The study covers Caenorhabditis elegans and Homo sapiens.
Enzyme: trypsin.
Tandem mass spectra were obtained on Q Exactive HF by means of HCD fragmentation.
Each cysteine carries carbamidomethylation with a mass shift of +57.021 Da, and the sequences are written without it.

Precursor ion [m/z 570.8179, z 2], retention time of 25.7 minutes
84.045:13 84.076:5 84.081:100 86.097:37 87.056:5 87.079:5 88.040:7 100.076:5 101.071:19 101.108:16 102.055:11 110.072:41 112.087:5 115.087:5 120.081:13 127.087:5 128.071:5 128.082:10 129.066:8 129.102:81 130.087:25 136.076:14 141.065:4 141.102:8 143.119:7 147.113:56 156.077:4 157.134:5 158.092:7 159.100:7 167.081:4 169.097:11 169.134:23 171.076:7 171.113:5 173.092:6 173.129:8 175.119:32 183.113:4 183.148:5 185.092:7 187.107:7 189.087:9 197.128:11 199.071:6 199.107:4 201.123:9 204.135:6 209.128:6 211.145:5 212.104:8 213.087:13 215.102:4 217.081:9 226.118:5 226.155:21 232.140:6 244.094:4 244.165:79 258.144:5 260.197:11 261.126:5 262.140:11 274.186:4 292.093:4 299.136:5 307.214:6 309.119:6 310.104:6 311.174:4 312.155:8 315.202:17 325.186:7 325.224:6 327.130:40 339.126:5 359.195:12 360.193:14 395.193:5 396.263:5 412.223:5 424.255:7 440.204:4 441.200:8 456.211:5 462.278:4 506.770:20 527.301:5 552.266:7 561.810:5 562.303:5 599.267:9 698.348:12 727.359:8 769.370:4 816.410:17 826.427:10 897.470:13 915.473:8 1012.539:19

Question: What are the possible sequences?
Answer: KPVDESAVAPK (firm)

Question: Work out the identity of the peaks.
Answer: 147.11 [y1 +K], 244.17 [y2 +P], 315.20 [y3 +A], 816.41 [y8], 915.47 [y9 +V], 1012.54 [y10 +P], 506.77 [y10++], 226.16 [b2 +KP], 325.22 [b3 +V], 727.36 [b7], 826.43 [b8 +V], 897.47 [b9 +A], 129.10 [y1-H2O], 130.09 [y1-NH3], 396.26 [y4-H2O], 209.13 [b2-NH3], 307.21 [b3-H2O], 552.27 [b5-NH3], 101.11 [a1], 561.81 [parent-H2O++], 562.30 [parent-NH3++], 258.14 [int(SAV)], 312.16 [int(PVD)], 441.20 [int(PVDE)], 599.27 [int(PVDESA)], 84.05 [imm. E-H2O], 84.08 [imm. K-NH3], 88.04 [imm. D], 102.06 [imm. E]

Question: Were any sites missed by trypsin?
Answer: No, none.

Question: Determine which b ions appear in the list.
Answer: b2, b3, b7, b8 and b9.